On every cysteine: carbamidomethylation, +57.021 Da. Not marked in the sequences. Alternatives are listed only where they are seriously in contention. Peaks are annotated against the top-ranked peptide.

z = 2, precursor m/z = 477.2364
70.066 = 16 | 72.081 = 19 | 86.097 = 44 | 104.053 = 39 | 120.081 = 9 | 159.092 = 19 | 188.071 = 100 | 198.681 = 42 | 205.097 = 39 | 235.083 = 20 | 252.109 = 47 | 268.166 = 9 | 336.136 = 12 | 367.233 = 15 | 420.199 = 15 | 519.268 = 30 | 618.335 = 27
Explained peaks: 205.097 y1, 336.136 y2, 252.109 b2, 420.199 b4, 519.268 b5, 618.335 b6, 235.083 b2-17, 268.166 int PAV, 367.233 int PAVV, 70.066 Imm-P, 72.081 Imm-V, 104.053 Imm-M, 159.092 Imm-W
Call: NHPAVVMW, probability 0.99
Mods: none | Theoretical neutral mass: 952.4589 Da | Share of listed intensity explained: 61% | Bonds covered: 5 of 7 | Protein: Beta-glucuronidase (Gusb, P06760) | Location: 435-442 | Neutral mass: 952.458 Da | Peptide ends: one end was not made by the enzyme | Order taken from the database: N1-H2, P3-A4

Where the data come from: The sample was taken from Rattus norvegicus. Scent marks, urine or clitoral gland extracts diluted in 25 mM ammonium bicarbonate, in-solution trypsin digestion; nanoLC C18 (50 cm) 3-40% acetonitrile gradient, Q Exactive or Q Exactive HF, DDA top-10 HCD, label-free quantification. Experimental condition: method: nanoLC-MS/MS, data-dependent acquisition, label-free. Proteolysis was carried out with trypsin.